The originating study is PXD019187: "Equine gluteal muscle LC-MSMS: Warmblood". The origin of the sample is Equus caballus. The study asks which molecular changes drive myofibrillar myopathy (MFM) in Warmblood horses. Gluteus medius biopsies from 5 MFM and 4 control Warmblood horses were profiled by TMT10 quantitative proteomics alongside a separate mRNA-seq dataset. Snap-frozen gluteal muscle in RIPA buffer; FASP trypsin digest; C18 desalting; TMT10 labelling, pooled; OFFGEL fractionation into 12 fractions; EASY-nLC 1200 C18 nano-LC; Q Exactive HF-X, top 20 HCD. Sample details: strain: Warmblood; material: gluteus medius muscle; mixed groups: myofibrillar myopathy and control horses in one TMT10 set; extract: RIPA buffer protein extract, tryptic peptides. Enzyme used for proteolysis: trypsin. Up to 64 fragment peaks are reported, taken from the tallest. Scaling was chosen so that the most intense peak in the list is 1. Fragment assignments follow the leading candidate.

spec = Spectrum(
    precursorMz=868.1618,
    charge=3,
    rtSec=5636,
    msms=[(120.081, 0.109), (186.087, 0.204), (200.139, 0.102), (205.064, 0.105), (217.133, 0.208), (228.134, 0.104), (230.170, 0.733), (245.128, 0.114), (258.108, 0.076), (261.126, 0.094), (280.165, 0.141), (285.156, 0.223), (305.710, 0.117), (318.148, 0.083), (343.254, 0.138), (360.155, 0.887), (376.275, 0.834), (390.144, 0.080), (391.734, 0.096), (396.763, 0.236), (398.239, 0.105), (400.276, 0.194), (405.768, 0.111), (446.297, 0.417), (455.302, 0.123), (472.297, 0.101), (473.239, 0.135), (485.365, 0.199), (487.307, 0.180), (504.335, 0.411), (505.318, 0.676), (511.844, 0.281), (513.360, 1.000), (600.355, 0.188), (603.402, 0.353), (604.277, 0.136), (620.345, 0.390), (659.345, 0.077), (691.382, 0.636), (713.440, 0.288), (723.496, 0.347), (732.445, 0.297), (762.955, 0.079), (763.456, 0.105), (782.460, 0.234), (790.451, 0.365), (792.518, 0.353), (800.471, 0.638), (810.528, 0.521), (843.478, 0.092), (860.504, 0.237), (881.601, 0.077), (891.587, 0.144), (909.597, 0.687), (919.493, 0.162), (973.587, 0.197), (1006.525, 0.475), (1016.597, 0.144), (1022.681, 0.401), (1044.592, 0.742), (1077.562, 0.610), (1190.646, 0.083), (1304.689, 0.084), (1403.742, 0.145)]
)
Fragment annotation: [(376.275, "y1 +K[TMT6plex]"), (504.335, "y2 +Q"), (603.402, "y3 +V"), (732.445, "y4 +E"), (860.504, "y5 +Q"), (973.587, "y6 +L"), (343.254, "b1 +[TMT6plex]-I"), (472.297, "b2 +E"), (600.355, "b3 +Q"), (713.440, "b4 +L"), (800.471, "b5 +S"), (1044.592, "b7 +PF"), (1403.742, "b10 +PFD"), (843.478, "y5-NH3"), (782.460, "b5-H2O"), (1016.597, "a7"), (360.155, "PFD internal"), (473.239, "PFDL internal"), (604.277, "PFPFD internal"), (120.081, "immonium F"), (230.170, "tag ion")]
Likeliest peptide: [TMT6plex]-IEQLSPFPFDLLLQEVQK[TMT6plex]
Probability correct: 0.99
Modified residues: a TMT 6/10/11-plex tag on the N-terminus and a TMT 6/10/11-plex tag on K18
Theoretical neutral mass: 2601.4824 Da
Share of listed intensity explained: 39%
Bonds covered: 13 of 17
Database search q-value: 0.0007
Source protein: 2-oxoglutarate dehydrogenase complex component E1 (OGDH, F6WSE2)
Neutral mass: 2601.464 Da
Likely interfering peptide: [TMT6plex]-LGIPISVLM[Oxidation]GANIASEVADEK[TMT6plex]/3 at m/z 867.82, with b2 400.276, y2 505.318, b3 513.360, y3 620.345, y4 691.382, b5 723.496, y5 790.451, b6 810.528, b7 909.597, y6 919.493, y7 1006.525, b8 1022.681, y8 1077.562, y9 1190.646, y10 1304.689